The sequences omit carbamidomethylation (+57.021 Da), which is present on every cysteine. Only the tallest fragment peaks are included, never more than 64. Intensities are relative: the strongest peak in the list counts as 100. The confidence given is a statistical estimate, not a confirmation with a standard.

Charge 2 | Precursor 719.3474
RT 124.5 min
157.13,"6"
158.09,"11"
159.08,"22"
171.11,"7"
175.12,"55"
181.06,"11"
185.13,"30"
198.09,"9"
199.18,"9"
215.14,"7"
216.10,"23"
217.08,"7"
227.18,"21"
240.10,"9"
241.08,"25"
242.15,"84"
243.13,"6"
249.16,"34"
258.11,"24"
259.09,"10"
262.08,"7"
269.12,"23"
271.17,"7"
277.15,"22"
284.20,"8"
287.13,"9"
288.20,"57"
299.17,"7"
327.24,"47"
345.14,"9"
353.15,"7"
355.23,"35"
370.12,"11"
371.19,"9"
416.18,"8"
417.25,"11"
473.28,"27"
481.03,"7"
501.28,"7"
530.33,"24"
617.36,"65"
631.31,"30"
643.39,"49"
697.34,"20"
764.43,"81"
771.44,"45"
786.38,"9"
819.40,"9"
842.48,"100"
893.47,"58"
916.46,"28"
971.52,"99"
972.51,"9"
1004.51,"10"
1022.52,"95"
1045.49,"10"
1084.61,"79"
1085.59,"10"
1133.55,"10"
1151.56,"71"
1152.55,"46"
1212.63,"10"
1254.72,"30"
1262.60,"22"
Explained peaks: y1+ 175.12, y2+ 288.20, y3+ 417.25, y4+ 530.33, y5+ 617.36, y6+ 764.43, y7+ 893.47, y8+ 1022.52, y9+ 1151.56, b2+ 159.08, b3+ 287.13, b4+ 416.18, y1-NH3+ 158.09, y2-NH3+ 271.17, y8-H2O+ 1004.51, y9-H2O+ 1133.55, y10-NH3+ 1262.60, y10-H2O++ 631.31, b3-H2O+ 269.12, internal-SQE 345.14
Candidate peptides:
- ASQEEEFSLELR - high
Modifications: none; Molecular formula: C61H96N16O24; Share of listed intensity explained: 39%; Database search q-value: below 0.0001; Source protein: RNA polymerase-binding transcription factor DksA (dksA, G3XD14); Species: Pseudomonas aeruginosa; Measured neutral mass: 1436.680 Da; Residues whose order the peaks leave open: A1-S2
Further peaks fit a co-eluting peptide: IAGLLEAQGIQVAR [z=2] - b2+ 185.13, b3+ 242.15, b4+ 355.23, y4+ 473.28, y6+ 643.39, y7+ 771.44, y8+ 842.48, y9+ 971.52, y10+ 1084.61, y12+ 1254.72

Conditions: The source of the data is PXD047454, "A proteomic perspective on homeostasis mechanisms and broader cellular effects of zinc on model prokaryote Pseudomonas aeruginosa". Sample origin: Pseudomonas aeruginosa PAO1. Sample details: material: cells; medium: M9 minimal medium; time: 16 h (mid-log phase). Protease used: trypsin. Data acquired on Q Exactive.